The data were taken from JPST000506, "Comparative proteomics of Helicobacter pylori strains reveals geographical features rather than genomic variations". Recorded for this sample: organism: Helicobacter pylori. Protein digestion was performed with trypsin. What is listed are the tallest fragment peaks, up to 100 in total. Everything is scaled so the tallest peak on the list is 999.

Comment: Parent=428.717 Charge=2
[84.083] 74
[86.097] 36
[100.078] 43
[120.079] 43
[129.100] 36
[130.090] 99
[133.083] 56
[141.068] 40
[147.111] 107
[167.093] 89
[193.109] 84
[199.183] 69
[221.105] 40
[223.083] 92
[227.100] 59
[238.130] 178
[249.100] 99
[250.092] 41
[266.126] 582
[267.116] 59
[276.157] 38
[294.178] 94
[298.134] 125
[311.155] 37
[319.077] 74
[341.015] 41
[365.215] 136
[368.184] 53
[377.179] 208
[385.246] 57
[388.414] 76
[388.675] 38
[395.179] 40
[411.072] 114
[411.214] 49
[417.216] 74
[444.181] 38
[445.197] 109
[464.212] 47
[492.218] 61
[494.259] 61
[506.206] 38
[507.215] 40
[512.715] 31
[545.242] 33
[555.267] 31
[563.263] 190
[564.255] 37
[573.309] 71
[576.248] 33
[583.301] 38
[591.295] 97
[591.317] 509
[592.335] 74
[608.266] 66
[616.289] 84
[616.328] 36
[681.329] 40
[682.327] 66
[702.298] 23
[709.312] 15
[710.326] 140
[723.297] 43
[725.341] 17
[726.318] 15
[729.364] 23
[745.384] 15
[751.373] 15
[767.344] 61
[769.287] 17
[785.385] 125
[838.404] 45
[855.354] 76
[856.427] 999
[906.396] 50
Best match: AH(+57.02)PEAFK
Probability correct: 80%
Next best: (+57.02)-AHPEAFK 10%
Precursor neutral mass: 855.419 Da
Assigned peaks for the leading candidate: 120.079 [F immonium], 129.100 [y1-H2O], 147.111 [y1], 238.130 [a2], 266.126 [b2], 294.178 [y2], 365.215 [y3], 492.218 [b4], 494.259 [y4], 545.242 [b5-H2O], 563.263 [b5], 573.309 [y5-H2O], 591.317 [y5], 682.327 [a6], 710.326 [b6], 785.385 [y6], 856.427 [precursor]